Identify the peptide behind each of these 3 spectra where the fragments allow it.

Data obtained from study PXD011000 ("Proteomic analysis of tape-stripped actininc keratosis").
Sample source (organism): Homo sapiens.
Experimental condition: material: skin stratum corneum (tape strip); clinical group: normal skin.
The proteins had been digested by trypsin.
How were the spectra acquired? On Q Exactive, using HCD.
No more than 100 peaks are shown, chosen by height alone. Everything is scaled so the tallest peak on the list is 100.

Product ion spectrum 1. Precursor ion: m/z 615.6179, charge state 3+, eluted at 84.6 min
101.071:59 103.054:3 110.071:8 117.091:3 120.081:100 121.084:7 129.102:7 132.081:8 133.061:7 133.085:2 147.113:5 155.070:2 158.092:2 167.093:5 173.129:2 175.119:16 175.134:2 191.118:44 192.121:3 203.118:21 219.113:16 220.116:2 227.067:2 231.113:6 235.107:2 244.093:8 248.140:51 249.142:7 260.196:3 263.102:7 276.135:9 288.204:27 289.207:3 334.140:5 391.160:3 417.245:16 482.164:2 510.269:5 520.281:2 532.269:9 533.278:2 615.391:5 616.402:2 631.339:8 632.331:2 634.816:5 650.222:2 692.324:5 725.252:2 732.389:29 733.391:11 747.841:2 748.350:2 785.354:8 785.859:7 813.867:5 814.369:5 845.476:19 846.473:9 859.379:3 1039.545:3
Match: AFDQDGDGH[Carbamidomethyl]ITVDELR
Assignment confidence: 0.65
Alternative assignments: AFDQDGD[Carbamidomethyl]GHITVDELR (confidence 0.10)
Too few site-determining ions to place the modification firmly.
Interpreted peaks, taking the likeliest candidate: 175.119 is y(1), 288.204 is y(2), 417.245 is y(3), 532.269 is y(4), 631.339 is y(5), 732.389 is y(6), 845.476 is y(7), 1039.545 is y(8), 520.281 is y(8)++, 634.816 is y(11)++, 692.324 is y(12)++, 813.867 is y(14)++, 219.113 is b(2), 334.140 is b(3), 158.092 is y(1)-NH3, 747.841 is y(13)-NH3++, 191.118 is a(2), 235.107 is internal-FD-CO, 244.093 is internal-DQ, 263.102 is internal-FD, 391.160 is internal-FDQ, 101.071 is Q immonium, 110.071 is H immonium, 120.081 is F immonium, 121.084 is F immonium isotope, 192.121 is a(2) isotope, 220.116 is b(2) isotope, 289.207 is y(2) isotope, 733.391 is y(6) isotope, 814.369 is y(14)++ isotope, 846.473 is y(7) isotope

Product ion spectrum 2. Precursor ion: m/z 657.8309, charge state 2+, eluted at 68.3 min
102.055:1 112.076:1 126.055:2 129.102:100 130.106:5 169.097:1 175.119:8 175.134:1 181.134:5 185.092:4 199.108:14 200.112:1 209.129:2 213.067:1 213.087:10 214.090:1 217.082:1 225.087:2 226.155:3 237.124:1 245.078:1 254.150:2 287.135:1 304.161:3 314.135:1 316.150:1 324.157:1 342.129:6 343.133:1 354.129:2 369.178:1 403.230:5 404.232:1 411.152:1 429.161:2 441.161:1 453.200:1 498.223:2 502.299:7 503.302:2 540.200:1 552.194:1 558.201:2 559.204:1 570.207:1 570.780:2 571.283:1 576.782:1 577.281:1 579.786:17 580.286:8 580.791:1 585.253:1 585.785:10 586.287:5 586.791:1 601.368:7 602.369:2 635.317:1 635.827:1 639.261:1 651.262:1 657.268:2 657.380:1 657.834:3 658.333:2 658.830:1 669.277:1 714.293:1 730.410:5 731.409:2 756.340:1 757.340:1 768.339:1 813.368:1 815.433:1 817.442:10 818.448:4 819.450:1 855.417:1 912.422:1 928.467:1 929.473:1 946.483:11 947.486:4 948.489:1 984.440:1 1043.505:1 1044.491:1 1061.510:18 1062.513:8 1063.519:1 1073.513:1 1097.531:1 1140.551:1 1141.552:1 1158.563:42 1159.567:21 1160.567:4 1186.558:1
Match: [Carbamidomethyl]-VPDESEVVVER
Assignment confidence: 0.85
Alternative assignments: none
Elemental formula: C55H91N15O22 | Share of listed intensity explained: 84% | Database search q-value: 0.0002
Interpreted peaks: 175.119 is y(1), 304.161 is y(2), 403.230 is y(3), 502.299 is y(4), 601.368 is y(5), 730.410 is y(6), 817.442 is y(7), 946.483 is y(8), 1061.510 is y(9), 1158.563 is y(10), 579.786 is y(10)++, 254.150 is b(2), 369.178 is b(3), 498.223 is b(4), 585.253 is b(5), 714.293 is b(6), 813.368 is b(7), 1140.551 is b(10), 287.135 is y(2)-NH3, 928.467 is y(8)-H2O, 1043.505 is y(9)-H2O, 1044.491 is y(9)-NH3, 570.780 is y(10)-H2O++, 129.102 is a(1), 226.155 is a(2), 657.834 is parent++, 185.092 is internal-PD-CO, 213.087 is internal-PD, 217.082 is internal-ES, 245.078 is internal-DE, 316.150 is internal-SEV, 342.129 is internal-PDE, 429.161 is internal-PDES, 558.201 is internal-PDESE, 657.268 is internal-PDESEV, 102.055 is E immonium, 130.106 is a(1) isotope, 214.090 is internal-PD isotope, 343.133 is internal-PDE isotope, 404.232 is y(3) isotope, 503.302 is y(4) isotope, 559.204 is internal-PDESE isotope, 571.283 is y(10)-H2O++ isotope, 580.286 is y(10)++ isotope, 580.791 is y(10)++ 2nd isotope, 602.369 is y(5) isotope, 658.333 is parent++ isotope, 658.830 is parent++ 2nd isotope, 731.409 is y(6) isotope, 818.448 is y(7) isotope, 819.450 is y(7) 2nd isotope, 929.473 is y(8)-H2O isotope, 947.486 is y(8) isotope, 948.489 is y(8) 2nd isotope, 1062.513 is y(9) isotope, 1063.519 is y(9) 2nd isotope, 1159.567 is y(10) isotope, 1160.567 is y(10) 2nd isotope

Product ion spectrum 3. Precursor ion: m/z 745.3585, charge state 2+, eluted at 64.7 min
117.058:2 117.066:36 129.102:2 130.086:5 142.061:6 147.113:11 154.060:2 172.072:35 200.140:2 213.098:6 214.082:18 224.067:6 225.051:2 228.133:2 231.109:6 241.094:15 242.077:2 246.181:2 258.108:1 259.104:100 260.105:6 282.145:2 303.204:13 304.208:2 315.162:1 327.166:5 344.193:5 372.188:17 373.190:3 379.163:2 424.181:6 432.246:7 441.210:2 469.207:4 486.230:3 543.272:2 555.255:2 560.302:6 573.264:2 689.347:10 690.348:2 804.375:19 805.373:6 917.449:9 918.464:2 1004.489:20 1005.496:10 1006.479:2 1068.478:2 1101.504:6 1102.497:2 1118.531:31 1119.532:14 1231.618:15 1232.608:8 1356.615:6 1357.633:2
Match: [Carbamidomethyl]-SNLNSLDEQEGVK
Assignment confidence: 0.65
Alternative assignments: none
Interpreted peaks: 147.113 is y(1), 246.181 is y(2), 303.204 is y(3), 432.246 is y(4), 560.302 is y(5), 689.347 is y(6), 804.375 is y(7), 917.449 is y(8), 1004.489 is y(9), 1118.531 is y(10), 1231.618 is y(11), 259.104 is b(2), 372.188 is b(3), 486.230 is b(4), 573.264 is b(5), 129.102 is y(1)-H2O, 130.086 is y(1)-NH3, 543.272 is y(5)-NH3, 1101.504 is y(10)-NH3, 241.094 is b(2)-H2O, 242.077 is b(2)-NH3, 469.207 is b(4)-NH3, 555.255 is b(5)-H2O, 117.066 is a(1), 231.109 is a(2), 344.193 is a(3), 200.140 is internal-NL-CO, 228.133 is internal-NL, 258.108 is internal-EQ, 260.105 is b(2) isotope, 304.208 is y(3) isotope, 373.190 is b(3) isotope, 690.348 is y(6) isotope, 805.373 is y(7) isotope, 1005.496 is y(9) isotope, 1119.532 is y(10) isotope